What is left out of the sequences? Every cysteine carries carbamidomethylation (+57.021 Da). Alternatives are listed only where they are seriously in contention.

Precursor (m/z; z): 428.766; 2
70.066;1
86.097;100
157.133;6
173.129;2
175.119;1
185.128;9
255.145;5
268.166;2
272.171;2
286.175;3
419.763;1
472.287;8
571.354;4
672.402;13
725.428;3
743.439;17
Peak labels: -
Proposed peptide: unknown
Observed mass: 855.517 Da

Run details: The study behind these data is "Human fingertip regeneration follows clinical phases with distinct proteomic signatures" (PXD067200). Organism of origin: Homo sapiens. Wound fluid proteins separated by gel; gel regions excised, reduced, alkylated, in-gel trypsin digested; retention time peptide standards spiked; nano-LC with trap column, 90 min gradient; Q Exactive HF data-dependent acquisition, label-free. The sample: material: wound fluid; clinical group: fingertip amputation wound; treatment: silicone finger cap. The sample was digested using trypsin. Instrument = Q Exactive HF.